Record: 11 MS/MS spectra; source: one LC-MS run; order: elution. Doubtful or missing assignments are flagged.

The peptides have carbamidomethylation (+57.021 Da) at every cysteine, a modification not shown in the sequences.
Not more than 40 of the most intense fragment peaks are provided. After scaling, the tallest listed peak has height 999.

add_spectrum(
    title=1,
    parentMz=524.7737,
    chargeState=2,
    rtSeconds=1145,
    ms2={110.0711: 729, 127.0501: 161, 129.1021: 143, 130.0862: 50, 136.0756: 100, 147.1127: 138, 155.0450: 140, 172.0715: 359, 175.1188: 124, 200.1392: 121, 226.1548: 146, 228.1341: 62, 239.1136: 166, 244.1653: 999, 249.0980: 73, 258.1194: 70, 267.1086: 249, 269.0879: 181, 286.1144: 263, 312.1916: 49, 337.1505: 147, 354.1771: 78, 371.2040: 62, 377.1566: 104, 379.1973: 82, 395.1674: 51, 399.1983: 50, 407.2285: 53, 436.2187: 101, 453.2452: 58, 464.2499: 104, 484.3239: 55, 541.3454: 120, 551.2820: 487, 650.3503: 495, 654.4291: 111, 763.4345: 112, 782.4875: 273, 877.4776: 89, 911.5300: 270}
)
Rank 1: GNNLVSGYPK
How sure: 99%
PTMs: none; Theoretical neutral mass: 1047.5349 Da
Annotation: 129.1021 = y1-H2O, 130.0862 = y1-NH3, 136.0756 = imm(Y), 147.1127 = y1, 155.0450 = b2-NH3, 172.0715 = b2, 200.1392 = internal NL-CO, 226.1548 = y2-H2O, 228.1341 = internal NL, 244.1653 = y2, 258.1194 = a3, 269.0879 = b3-NH3, 286.1144 = b3, 371.2040 = a4, 399.1983 = b4, 407.2285 = y3, 464.2499 = y4, 551.2820 = y5, 650.3503 = y6, 763.4345 = y7, 877.4776 = y8

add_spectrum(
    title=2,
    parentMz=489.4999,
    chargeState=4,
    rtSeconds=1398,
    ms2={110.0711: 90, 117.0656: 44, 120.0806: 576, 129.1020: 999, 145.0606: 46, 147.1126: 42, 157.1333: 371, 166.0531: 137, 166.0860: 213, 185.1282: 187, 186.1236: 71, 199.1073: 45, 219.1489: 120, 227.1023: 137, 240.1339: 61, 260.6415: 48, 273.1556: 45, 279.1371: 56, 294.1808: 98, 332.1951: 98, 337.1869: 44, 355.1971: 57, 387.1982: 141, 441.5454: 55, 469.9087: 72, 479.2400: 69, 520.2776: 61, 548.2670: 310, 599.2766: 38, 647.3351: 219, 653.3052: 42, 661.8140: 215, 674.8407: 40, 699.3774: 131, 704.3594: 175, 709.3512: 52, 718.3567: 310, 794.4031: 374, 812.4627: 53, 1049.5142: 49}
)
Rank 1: SGKNPN[+0.9840]HFRPEGLPEKF
How sure: 90%
PTMs: deamidation on N6; Theoretical neutral mass: 1953.9697 Da
Annotation: 110.0711 = imm(H), 117.0656 = a2, 120.0806 = imm(F), 145.0606 = b2, 166.0860 = y1, 260.6415 = y4++, 273.1556 = b3, 294.1808 = y2, 337.1869 = internal PEK-H2O, 355.1971 = internal PEK, 387.1982 = b4, 441.5454 = b12+++, 479.2400 = b13+++, 520.2776 = y4, 599.2766 = b6, 653.3052 = b12-NH3++, 661.8140 = b12++, 709.3512 = b13-H2O++, 718.3567 = b13++

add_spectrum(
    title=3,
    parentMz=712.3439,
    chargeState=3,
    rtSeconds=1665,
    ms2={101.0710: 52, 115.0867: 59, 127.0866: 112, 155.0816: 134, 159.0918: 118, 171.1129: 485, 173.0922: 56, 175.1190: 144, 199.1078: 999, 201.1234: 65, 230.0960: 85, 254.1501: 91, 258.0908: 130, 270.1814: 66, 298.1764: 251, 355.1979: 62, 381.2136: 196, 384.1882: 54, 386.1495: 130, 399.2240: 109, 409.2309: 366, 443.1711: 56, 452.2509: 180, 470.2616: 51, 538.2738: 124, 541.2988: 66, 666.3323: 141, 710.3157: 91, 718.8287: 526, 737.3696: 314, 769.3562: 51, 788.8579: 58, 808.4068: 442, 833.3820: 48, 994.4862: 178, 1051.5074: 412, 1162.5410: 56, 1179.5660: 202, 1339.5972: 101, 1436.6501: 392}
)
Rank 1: [+26.0157]-TAVTAAGTPCQGWAAQEPHR
How sure: 85%
Competing matches: other - 15%
PTMs: an acetaldehyde adduct on the N-terminus; Theoretical neutral mass: 2134.0014 Da
Annotation: 101.0710 = imm(Q), 155.0816 = internal TA-H2O, 159.0918 = imm(W), 171.1129 = a2, 173.0922 = internal TA, 175.1190 = y1, 199.1078 = b2, 201.1234 = internal VT, 230.0960 = internal PC-CO, 258.0908 = internal PC, 270.1814 = a3, 298.1764 = b3, 381.2136 = b4-H2O, 386.1495 = internal PCQ, 399.2240 = b4, 409.2309 = y3, 443.1711 = internal PCQG, 452.2509 = b5-H2O, 470.2616 = b5, 538.2738 = y4, 541.2988 = b6, 666.3323 = y5, 710.3157 = y12-NH3++, 718.8287 = y12++, 737.3696 = y6, 769.3562 = y13++, 788.8579 = y14-H2O++, 808.4068 = y7, 833.3820 = y15++, 994.4862 = y8, 1051.5074 = y9, 1162.5410 = y10-NH3, 1179.5660 = y10, 1339.5972 = y11, 1436.6501 = y12

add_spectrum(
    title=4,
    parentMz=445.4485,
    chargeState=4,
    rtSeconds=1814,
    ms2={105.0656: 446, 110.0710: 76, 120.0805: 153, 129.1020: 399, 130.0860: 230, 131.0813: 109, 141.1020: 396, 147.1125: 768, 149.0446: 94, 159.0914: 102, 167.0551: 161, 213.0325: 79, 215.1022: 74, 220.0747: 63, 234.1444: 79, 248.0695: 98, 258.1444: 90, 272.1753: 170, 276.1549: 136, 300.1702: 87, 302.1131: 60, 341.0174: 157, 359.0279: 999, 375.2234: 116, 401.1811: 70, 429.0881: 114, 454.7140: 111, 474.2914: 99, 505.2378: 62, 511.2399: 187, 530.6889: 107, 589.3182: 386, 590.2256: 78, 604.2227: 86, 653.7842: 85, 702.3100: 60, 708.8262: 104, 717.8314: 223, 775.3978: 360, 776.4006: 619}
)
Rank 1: SCPGKFESEFPQISK and a calcium ion in place of two protons (+37.947 Da), position not fixed by the fragments
How sure: 40%
Competing matches: other - 60%
Annotation: 120.0805 = imm(F), 129.1020 = y1-H2O, 130.0860 = y1-NH3, 147.1125 = y1, 220.0747 = a2, 234.1444 = y2, 248.0695 = b2, 511.2399 = y13+++, 530.6889 = b9++, 604.2227 = b10++, 708.8262 = y12-H2O++, 717.8314 = y12++

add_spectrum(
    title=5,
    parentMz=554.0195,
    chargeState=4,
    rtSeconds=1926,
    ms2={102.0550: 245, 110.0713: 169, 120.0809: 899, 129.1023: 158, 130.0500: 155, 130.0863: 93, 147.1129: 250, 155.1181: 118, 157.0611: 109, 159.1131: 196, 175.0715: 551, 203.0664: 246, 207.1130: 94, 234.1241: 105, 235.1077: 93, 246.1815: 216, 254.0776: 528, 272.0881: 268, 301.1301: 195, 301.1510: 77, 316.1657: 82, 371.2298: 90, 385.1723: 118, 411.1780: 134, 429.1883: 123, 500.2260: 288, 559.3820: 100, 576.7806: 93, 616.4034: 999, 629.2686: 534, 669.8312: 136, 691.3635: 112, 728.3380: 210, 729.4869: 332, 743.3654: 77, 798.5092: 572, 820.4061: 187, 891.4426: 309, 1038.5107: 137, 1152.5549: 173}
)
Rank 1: HYQAEVFSVNFAESEEAKK
How sure: 99%
PTMs: none; Theoretical neutral mass: 2212.0437 Da
Annotation: 102.0550 = imm(E), 110.0713 = imm(H), 120.0809 = imm(F), 129.1023 = y1-H2O, 130.0863 = y1-NH3, 147.1129 = y1, 207.1130 = internal FS-CO, 235.1077 = internal FS, 301.1301 = b2, 301.1510 = internal SVN, 411.1780 = b3-H2O, 429.1883 = b3, 500.2260 = b4, 576.7806 = y10++, 629.2686 = b5, 669.8312 = y12++, 691.3635 = y6, 728.3380 = b6, 743.3654 = y13++, 820.4061 = y7, 891.4426 = y8, 1038.5107 = y9, 1152.5549 = y10

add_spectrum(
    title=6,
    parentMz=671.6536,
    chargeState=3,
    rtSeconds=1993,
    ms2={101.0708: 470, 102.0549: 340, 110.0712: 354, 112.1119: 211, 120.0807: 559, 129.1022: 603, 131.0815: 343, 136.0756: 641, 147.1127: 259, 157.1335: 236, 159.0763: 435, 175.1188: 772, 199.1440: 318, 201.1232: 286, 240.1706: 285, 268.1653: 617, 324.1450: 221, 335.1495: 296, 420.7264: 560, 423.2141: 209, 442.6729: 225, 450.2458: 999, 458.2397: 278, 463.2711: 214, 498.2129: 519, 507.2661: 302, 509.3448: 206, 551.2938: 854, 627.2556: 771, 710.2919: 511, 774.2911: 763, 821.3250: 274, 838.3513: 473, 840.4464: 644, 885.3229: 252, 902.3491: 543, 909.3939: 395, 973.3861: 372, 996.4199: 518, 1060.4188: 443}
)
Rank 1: [+26.0157]-IQKLESDISAQM[+15.9949]EYCR
How sure: 80%
Competing matches: other - 20%
Annotation: 101.0708 = imm(Q), 102.0549 = imm(E), 112.1119 = a1, 131.0815 = internal SA-CO, 136.0756 = imm(Y), 159.0763 = internal SA, 175.1188 = y1, 201.1232 = internal IS, 240.1706 = a2, 268.1653 = b2, 335.1495 = y2, 420.7264 = b7++, 442.6729 = y6-H2O++, 498.2129 = y3, 509.3448 = b4, 627.2556 = y4, 710.2919 = y5-CH4SO, 774.2911 = y5, 838.3513 = y6-CH4SO, 840.4464 = b7, 885.3229 = y6-NH3, 902.3491 = y6, 909.3939 = y7-CH4SO, 973.3861 = y7, 996.4199 = y8-CH4SO, 1060.4188 = y8

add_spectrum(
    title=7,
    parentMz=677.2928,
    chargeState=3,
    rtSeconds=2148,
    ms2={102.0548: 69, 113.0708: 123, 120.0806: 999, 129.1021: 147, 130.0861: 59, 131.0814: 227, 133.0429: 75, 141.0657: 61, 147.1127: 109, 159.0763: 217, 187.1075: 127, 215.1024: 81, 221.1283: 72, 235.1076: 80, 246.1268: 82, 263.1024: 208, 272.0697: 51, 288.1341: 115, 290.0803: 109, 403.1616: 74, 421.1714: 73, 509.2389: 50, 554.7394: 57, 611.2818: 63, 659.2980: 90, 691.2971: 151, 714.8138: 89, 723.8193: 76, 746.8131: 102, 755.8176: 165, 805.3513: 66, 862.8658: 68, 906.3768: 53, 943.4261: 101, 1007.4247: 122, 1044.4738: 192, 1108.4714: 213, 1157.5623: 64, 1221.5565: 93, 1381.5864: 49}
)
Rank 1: GTFDVECLTTD[-18.0106]HYTGGM[+15.9949]K
How sure: 80%
Competing matches: other - 20%
Annotation: 102.0548 = imm(E), 120.0806 = imm(F), 129.1021 = y1-H2O, 130.0861 = y1-NH3, 131.0814 = a2, 133.0429 = imm(C(cam)), 141.0657 = b2-H2O, 147.1127 = y1, 159.0763 = b2, 187.1075 = internal DV-CO, 215.1024 = internal DV, 235.1076 = internal FD-CO, 263.1024 = internal FD, 272.0697 = internal EC-H2O, 288.1341 = b3-H2O, 290.0803 = internal EC, 403.1616 = b4-H2O, 421.1714 = b4, 509.2389 = y5, 554.7394 = y10++, 611.2818 = y11++, 659.2980 = y12-CH4SO++, 691.2971 = y12++, 723.8193 = y13-CH4SO++, 746.8131 = y13-H2O++, 755.8176 = y13++, 805.3513 = y14++, 862.8658 = y15++, 906.3768 = y8, 943.4261 = y9-CH4SO, 1007.4247 = y9, 1044.4738 = y10-CH4SO, 1108.4714 = y10, 1157.5623 = y11-CH4SO, 1221.5565 = y11, 1381.5864 = y12

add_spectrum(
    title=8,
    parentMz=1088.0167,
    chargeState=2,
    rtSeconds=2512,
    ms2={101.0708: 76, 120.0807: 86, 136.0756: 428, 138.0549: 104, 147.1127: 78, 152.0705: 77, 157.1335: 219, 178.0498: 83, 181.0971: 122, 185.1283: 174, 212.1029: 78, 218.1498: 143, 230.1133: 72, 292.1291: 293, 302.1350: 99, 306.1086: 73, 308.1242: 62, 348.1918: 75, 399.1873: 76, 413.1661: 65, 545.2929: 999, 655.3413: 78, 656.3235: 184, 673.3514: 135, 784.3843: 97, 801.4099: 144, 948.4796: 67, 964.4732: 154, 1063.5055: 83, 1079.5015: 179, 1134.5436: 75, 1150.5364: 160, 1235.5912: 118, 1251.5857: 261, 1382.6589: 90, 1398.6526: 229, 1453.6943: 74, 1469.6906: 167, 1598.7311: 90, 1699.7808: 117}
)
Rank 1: no confident match

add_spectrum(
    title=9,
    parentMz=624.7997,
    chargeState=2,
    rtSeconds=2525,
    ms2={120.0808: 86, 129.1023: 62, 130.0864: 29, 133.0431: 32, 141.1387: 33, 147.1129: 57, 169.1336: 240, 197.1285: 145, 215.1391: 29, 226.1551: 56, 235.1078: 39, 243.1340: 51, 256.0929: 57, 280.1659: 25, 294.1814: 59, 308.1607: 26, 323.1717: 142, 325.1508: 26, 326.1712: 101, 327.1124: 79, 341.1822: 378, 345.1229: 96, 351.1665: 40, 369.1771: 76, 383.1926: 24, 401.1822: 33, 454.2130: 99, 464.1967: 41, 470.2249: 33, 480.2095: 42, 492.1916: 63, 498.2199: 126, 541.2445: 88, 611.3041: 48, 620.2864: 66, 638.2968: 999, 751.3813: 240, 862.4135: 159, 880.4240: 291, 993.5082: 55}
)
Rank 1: D[-18.0106]GTIEIPSCFK
How sure: 60%
Competing matches: DGT[-18.0106]IEIPSCFK - 25%
Annotation, taking the likeliest candidate: 120.0808 = imm(F), 129.1023 = y1-H2O, 130.0864 = y1-NH3, 133.0431 = imm(C(cam)), 147.1129 = y1, 197.1285 = internal TI-H2O, 215.1391 = internal TI, 243.1340 = internal IE, 256.0929 = b3, 294.1814 = y2, 327.1124 = internal PSC-H2O, 341.1822 = a4, 345.1229 = internal PSC, 351.1665 = b4-H2O, 369.1771 = b4, 454.2130 = y3, 470.2249 = a5, 480.2095 = b5-H2O, 492.1916 = internal PSCF, 498.2199 = b5, 541.2445 = y4, 611.3041 = b6, 620.2864 = y5-H2O, 638.2968 = y5, 751.3813 = y6, 862.4135 = y7-H2O, 880.4240 = y7, 993.5082 = y8

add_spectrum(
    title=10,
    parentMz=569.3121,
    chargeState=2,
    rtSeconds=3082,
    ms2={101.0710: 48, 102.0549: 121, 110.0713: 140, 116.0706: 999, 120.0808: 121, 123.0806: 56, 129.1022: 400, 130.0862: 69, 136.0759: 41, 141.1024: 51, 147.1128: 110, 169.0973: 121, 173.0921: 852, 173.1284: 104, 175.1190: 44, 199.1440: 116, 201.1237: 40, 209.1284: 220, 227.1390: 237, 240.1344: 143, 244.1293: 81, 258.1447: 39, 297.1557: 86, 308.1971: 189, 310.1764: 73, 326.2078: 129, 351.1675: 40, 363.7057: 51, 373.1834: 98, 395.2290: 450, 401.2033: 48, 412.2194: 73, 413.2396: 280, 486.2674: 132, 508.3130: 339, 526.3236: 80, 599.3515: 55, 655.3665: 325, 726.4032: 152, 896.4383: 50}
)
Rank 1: [+26.0157]-VTVSIEAPAAGP
How sure: 90%
PTMs: an acetaldehyde adduct on the N-terminus; Theoretical neutral mass: 1136.6077 Da
Annotation: 102.0549 = imm(E), 116.0706 = y1, 141.1024 = internal AP-CO, 169.0973 = internal AP, 173.0921 = y2, 173.1284 = internal TV-CO, 199.1440 = a2, 201.1237 = internal TV, 209.1284 = b2-H2O, 227.1390 = b2, 240.1344 = internal APA, 244.1293 = y3, 297.1557 = y4-H2O, 308.1971 = b3-H2O, 326.2078 = b3, 395.2290 = b4-H2O, 401.2033 = internal SIEA, 412.2194 = y5, 413.2396 = b4, 508.3130 = b5-H2O, 526.3236 = b5, 655.3665 = b6, 726.4032 = b7

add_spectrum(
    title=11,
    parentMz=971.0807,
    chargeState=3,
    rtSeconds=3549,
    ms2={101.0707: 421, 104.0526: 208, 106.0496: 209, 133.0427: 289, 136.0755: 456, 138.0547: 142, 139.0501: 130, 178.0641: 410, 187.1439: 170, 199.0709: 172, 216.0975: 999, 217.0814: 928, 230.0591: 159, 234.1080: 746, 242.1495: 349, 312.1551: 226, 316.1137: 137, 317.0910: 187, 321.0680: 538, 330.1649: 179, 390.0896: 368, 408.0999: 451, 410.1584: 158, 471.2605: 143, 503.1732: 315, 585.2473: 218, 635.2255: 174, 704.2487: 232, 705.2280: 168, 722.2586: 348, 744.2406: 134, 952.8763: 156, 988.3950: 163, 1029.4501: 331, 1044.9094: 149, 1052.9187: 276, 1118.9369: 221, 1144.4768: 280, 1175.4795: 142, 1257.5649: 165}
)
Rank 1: CCSINSPPLYCSSQIDAEMIDTLQS, carrying a sodium ion in place of a proton (+21.982 Da) at an undetermined site
How sure: 40%
Competing matches: other - 60%
Annotation: 101.0707 = imm(Q), 104.0526 = imm(M), 106.0496 = y1, 133.0427 = a1, 136.0755 = imm(Y), 216.0975 = y2-H2O, 217.0814 = y2-NH3, 234.1080 = y2, 242.1495 = internal QI, 316.1137 = internal DAE, 321.0680 = b2, 330.1649 = y3-NH3, 390.0896 = b3-H2O, 408.0999 = b3, 471.2605 = internal PPLY, 503.1732 = b4-H2O, 585.2473 = y5, 635.2255 = b5, 704.2487 = b6-H2O, 705.2280 = b6-NH3, 722.2586 = b6, 1029.4501 = b9, 1144.4768 = y10, 1175.4795 = b10-NH3, 1257.5649 = y11

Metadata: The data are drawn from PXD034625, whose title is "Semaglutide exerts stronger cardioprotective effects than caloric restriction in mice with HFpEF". Sample origin: Mus musculus. Proteins from plasma digested with trypsin, peptides fractionated offline (Dionex Ultimate 3000), separated by Easy-nLC 1200 and measured on Orbitrap Exploris 480 or Q Exactive HF; DDA library runs, DIA for samples. Sample details: material: blood plasma. The protein sample was treated with trypsin for digestion. Frag. method: HCD.